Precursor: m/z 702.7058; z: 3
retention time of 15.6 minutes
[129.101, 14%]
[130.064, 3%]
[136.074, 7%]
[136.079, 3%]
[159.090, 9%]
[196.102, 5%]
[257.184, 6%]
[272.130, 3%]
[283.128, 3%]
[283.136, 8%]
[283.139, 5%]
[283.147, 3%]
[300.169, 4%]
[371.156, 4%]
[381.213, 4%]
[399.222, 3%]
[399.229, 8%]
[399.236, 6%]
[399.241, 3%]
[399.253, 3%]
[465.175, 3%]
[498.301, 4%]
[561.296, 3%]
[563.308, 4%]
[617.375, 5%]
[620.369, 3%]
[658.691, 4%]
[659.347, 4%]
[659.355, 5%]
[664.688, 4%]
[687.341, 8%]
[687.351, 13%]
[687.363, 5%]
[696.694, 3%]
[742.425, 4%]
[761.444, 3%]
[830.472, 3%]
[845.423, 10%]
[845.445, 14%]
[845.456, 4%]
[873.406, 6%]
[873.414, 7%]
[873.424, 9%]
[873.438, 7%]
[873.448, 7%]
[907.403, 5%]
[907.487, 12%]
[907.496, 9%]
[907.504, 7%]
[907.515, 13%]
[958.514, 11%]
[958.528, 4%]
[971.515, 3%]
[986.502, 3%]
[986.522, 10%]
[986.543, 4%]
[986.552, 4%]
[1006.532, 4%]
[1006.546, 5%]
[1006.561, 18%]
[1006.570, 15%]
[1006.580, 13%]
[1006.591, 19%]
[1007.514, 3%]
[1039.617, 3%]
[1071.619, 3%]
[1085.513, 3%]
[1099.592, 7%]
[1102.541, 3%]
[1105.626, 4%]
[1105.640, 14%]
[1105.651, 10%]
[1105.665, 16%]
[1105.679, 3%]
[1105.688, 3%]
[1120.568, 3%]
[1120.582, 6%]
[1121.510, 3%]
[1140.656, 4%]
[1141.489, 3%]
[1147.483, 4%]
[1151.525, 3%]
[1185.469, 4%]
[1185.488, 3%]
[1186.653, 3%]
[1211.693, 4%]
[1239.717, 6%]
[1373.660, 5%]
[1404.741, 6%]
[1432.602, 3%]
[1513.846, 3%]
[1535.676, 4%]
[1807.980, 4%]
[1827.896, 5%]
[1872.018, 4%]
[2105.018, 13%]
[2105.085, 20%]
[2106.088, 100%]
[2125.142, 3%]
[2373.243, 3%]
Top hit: DRGTLSGWILSKAKKDDTD (confidence 90%)
Modified residues: none; Formula: C90H148N26O32; Theoretical neutral mass: 2105.0753 Da; Backbone bonds with an ion: 7 of 18; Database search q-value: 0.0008; Protein match: Calnexin (CANX, P27824); Location: 76-94; Species: Homo sapiens; Measured neutral mass: 2105.096 Da; Order not fixed by the main ion series: D1-R2, G3-G7, S11-K14, K15-D17, T18-D19
Fragment ions:
  159.090 imm. W
  272.130 b2
  659.347 a7
  687.341 b7
  696.694 p-H2O 3+
  845.423 a8
  873.424 b8
  958.514 a9
  986.502 b9
  1007.514 y9
  1099.592 b10
  1120.582 y10
  1513.846 b14
  1872.018 b17
  2106.088 p

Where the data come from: Derived from Homo sapiens. Conditions of this sample: run type: fraction series; strain: IHW09061; material: HLA-homozygous B lymphoblastoid cells; medium: RPMI with 15% fetal bovine serum and sodium pyruvate; extract: HLA-DQ-bound peptides (SPVL3 antibody affinity eluate); fraction: RP-HPLC fraction 21. Prep note: protease digestion skipped. Analysis was carried out on TripleTOF 5600.